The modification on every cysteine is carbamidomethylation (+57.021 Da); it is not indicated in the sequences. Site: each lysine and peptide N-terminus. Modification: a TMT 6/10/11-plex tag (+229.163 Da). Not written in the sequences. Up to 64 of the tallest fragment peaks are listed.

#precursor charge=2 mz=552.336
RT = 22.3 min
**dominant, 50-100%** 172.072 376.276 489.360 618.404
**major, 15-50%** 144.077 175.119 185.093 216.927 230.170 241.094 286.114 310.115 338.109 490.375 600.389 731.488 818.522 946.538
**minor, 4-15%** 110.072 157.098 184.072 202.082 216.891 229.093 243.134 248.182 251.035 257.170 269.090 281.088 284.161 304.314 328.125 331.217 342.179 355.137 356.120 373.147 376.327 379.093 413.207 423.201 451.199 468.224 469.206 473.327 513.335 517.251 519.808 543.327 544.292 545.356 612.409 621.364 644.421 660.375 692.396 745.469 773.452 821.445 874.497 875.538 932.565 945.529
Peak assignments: 175.119 = y1 +R, 660.375 = y6, 773.452 = y7 +I, 331.217 = b1 +T, 545.356 = b3 +IT, 644.421 = b4 +V, 745.469 = b5 +T, 342.179 = y3-NH3, 543.327 = prec-H2O^2, 230.170 = intact tag
Putative peptide: TITVTPSR [probable]
PTMs: only the fixed ones
Chemical formula: C45[13C]4H87N12[15N]O15
Theoretical neutral mass: 1102.6549 Da
Explained intensity: 12%
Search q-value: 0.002
Species: Rattus norvegicus
Residues whose order the peaks leave open: P6-S7

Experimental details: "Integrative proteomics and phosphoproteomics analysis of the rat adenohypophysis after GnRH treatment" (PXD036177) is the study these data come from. The sample under study is from Rattus norvegicus. Experimental condition: material: adenohypophysis; multiplexed conditions: negative control and GnRH (gonadorelin) treated. enzyme=trypsin. Precursors were fragmented using HCD; instrument: Q Exactive HF.